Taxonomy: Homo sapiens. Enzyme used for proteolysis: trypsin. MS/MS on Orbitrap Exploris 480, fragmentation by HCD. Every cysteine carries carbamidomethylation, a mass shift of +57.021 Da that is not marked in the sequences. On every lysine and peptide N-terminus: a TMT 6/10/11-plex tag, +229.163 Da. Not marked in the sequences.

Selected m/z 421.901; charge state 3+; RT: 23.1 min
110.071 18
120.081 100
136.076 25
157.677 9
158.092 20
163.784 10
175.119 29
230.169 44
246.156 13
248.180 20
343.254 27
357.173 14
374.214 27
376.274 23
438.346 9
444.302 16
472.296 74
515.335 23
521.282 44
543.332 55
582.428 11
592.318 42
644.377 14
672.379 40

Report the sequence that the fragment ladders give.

In neutral form, the 3+ precursor at m/z 421.901 has a mass of 1262.681 Da.

The y-ion series, read from the C-terminus, with a start of 19.018 (water plus a proton):
y1 175.119: +156.101 = R
y2 246.156: +71.037 = A
y3 374.214: +128.058 = Q
y4 521.282: +147.068 = F
y5 592.318: +71.036 = A
Remainder from the last y ion to MH+: 671.37 = a gap, not read here

From the N-terminus, the b series, with one proton (1.007) as its origin:
b1 343.254: +342.247 = L/I with the terminal +229.16
b2 472.296: +129.042 = a gap consistent with E
b3 543.332: +71.036 = A
b4 672.379: +129.047 = E

The steps fix L<129.042>AEAFQAR, where a mass stands for residues that they leave open. Mass does not tell L from I, so L stands for either.

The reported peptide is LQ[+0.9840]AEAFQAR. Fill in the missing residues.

129.042 = Q[+0.9840] (calculated 129.043)
Calculated mass 1262.682 Da; observed 1262.681 Da.

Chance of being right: 0.99
Fragment ions: 120.081: imm. F | 158.092: y1-NH3 | 175.119: y1 | 230.169: cleaved tag | 246.156: y2 | 343.254: b1 | 374.214: y3 | 444.302: a2 | 472.296: b2 | 515.335: a3 | 521.282: y4 | 543.332: b3 | 592.318: y5 | 644.377: a4 | 672.379: b4